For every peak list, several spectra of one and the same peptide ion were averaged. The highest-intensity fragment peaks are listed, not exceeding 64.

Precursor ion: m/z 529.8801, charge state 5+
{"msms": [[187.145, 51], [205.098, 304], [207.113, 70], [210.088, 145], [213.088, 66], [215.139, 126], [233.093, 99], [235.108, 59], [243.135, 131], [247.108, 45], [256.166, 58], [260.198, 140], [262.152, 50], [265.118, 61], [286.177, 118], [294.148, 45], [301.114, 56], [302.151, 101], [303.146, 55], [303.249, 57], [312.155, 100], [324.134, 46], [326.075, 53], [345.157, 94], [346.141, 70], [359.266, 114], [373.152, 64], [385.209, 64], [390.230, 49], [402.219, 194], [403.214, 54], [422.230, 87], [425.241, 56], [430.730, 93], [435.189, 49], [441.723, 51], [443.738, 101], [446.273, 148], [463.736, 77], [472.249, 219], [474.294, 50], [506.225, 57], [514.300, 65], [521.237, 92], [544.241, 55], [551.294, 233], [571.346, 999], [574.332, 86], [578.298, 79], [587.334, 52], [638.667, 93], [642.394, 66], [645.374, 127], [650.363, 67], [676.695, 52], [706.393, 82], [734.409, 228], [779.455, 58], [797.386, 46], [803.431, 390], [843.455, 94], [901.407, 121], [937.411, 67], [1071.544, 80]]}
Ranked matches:
1. AAIEYAIANDRDSVTLVHKGNIM[Oxidation]K [good, 90%]
Theoretical neutral mass: 2644.3643 Da
Cleavages seen: 8 of 23
Protein's organism: Escherichia coli
Stretches of unproven order: A1-I3, Y5-I7, N9-V17, G20-I22, M23-K24
Explained peaks:
294.148  y2
578.298  y5
706.393  y6
843.455  y7
422.230  y7^2
638.667  y17^3
256.166  b3
385.209  b4
803.431  b8
514.300  y5-CH4SO
642.394  y6-CH4SO
779.455  y7-CH4SO
390.230  y7-CH4SO^2

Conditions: Biological source: Escherichia coli. Ion dissociation was performed by HCD.